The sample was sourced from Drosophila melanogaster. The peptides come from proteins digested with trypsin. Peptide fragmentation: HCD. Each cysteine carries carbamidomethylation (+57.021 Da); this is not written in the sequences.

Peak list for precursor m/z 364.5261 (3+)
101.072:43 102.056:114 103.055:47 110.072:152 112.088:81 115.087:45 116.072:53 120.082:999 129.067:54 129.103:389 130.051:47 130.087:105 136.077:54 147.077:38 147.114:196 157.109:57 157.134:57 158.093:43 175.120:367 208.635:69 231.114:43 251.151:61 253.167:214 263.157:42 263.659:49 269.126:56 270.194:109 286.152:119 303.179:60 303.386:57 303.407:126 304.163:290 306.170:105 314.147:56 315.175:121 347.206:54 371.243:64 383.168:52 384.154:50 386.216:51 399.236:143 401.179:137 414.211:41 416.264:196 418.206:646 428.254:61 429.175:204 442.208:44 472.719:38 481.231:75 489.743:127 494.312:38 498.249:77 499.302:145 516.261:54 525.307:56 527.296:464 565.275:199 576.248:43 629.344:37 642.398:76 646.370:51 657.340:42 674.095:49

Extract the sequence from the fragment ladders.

The precursor's neutral mass is 1090.556 Da, given m/z 364.5261 and charge 3+.

y series | from C-terminus | start H2O + H+ (19.018):
y1 175.120: +156.102 = R
y2 304.163: +129.043 = E
y3 418.206: +114.043 = N
y4 565.275: +147.069 = F
Final y -> MH+: 526.29 = residues not identified by this step

b-ion ladder, read starting at the N-terminus, from a single proton (1.007):
b2 270.194: +269.187 = a gap that may be L/I + R (this step gives no order)
b3 399.236: +129.042 = E
b4 527.296: +128.060 = Q

What the steps support is (269.187 Da)EQFNER; they leave the rest open.

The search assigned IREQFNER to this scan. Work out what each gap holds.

269.187 Da is IR, whose residues add up to 269.185.
Total: 1090.552 Da calculated, 1090.556 Da from the precursor.

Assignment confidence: 99%
Assignments:
y1	175.120
y2	304.163
y3	418.206
y4	565.275
y7++	489.743
b2	270.194
b3	399.236
b4	527.296
y1-H2O	157.109
y1-NH3	158.093
y2-H2O	286.152
y3-NH3	401.179
y7-NH3++	481.231
b2-NH3	253.167
b5-NH3	657.340
a3	371.243
a4	499.302
int. REQ	414.211
imm(Q)	101.072
imm(E)	102.056
imm(R-NH3)	112.088
imm(F)	120.082